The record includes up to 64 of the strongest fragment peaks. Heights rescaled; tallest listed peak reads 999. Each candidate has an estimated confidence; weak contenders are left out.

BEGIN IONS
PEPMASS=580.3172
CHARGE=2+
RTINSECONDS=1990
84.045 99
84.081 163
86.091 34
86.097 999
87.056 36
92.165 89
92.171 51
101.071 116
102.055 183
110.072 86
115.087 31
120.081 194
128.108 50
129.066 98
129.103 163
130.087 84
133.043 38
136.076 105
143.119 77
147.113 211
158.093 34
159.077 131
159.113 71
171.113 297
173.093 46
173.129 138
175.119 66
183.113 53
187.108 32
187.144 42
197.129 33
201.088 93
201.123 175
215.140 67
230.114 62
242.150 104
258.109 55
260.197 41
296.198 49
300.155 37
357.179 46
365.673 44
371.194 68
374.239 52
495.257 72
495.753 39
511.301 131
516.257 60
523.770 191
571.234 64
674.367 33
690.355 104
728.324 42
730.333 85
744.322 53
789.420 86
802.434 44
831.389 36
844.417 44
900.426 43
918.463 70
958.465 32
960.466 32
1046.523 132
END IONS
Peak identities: 84.045: imm(E-H2O) | 84.081: imm(K-NH3) | 86.097: imm(L/I) | 87.056: imm(N) | 101.071: int. GA-CO | 102.055: imm(E) | 110.072: imm(H) | 129.066: int. GA | 129.103: y1-H2O | 130.087: y1-NH3 | 136.076: imm(Y) | 143.119: a2 | 147.113: y1 | 171.113: b2 | 173.093: int. AE-CO | 201.088: int. AE | 242.150: b3 | 258.109: int. GAE | 260.197: y2 | 300.155: int. AEV | 357.179: int. GAEV | 371.194: b4 | 374.239: y3 | 495.257: y8++ | 523.770: y9++ | 690.355: y5 | 789.420: y6 | 900.426: b8 | 918.463: y7 | 1046.523: y9
Suggested sequence: IGAEVYH[Oxidation]NLK (doubtful)
Observed mass: 1158.620 Da

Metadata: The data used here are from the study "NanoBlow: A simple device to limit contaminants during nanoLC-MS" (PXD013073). This one is from Mus musculus. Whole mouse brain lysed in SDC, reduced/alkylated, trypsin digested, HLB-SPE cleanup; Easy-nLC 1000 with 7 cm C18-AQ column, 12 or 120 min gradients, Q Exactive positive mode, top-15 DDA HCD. Conditions of this sample: material: brain tryptic digest; dose: 100 ng peptide injected. Digestion of the proteins employed trypsin. MS instrument: Q Exactive | fragmentation: HCD.